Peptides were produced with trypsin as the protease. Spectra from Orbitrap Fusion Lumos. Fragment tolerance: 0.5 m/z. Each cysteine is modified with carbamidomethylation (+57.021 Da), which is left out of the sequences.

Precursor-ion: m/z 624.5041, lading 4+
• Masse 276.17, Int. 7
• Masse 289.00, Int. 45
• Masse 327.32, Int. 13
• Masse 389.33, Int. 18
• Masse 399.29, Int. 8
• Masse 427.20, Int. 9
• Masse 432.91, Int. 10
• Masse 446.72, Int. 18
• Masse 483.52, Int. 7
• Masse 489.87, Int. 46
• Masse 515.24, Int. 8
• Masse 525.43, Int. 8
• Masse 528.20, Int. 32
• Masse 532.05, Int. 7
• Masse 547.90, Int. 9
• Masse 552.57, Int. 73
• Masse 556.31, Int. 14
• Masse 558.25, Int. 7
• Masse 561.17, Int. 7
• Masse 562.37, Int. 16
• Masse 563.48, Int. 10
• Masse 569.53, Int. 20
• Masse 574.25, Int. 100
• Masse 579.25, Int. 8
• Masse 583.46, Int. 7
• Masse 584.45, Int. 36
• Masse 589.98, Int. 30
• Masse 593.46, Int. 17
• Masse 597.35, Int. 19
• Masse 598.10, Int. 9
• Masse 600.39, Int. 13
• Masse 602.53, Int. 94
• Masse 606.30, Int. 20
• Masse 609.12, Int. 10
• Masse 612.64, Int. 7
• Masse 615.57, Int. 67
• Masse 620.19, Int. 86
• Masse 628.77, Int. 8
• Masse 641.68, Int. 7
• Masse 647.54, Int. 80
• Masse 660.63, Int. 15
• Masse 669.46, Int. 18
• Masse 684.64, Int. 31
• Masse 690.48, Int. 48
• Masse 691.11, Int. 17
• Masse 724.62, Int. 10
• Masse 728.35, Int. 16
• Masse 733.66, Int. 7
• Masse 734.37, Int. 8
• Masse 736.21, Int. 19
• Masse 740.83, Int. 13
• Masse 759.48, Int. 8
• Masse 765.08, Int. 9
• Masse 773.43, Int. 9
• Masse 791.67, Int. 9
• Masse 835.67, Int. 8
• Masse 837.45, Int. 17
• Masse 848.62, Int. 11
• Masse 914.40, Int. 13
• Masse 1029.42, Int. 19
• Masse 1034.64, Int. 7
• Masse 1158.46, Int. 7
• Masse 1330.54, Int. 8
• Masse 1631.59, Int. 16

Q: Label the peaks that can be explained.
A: 276.17: y2 | 552.57: y4 | 432.91: y6 2+ | 547.90: y8 2+ | 583.46: y9 2+ | 669.46: y11 2+ | 446.72: y11 3+ | 489.87: y12 3+ | 791.67: y13 2+ | 528.20: y13 3+ | 589.98: y15 3+ | 647.54: y17 3+ | 736.21: y19 3+ | 765.08: y20 3+ | 427.20: b4 | 556.31: b5 | 728.35: b7 | 914.40: b9 | 1029.42: b10 | 515.24: b10 2+ | 1158.46: b11 | 1330.54: b13 | 1631.59: b16 | 740.83: b20 3+ | 660.63: y11-H2O 2+ | 399.29: a4 | 690.48: y18 3+ or y5-H2O | 620.19: parent-H2O 4+

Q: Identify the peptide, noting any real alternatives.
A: SDSHEGDADDEGDADDRRFETR
Probability: 99%
Also possible: none found

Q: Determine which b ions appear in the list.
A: b4, b5, b7, b9, b10, b11, b13, b16 and b20.

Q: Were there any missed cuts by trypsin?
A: 2 (after R17 and R18).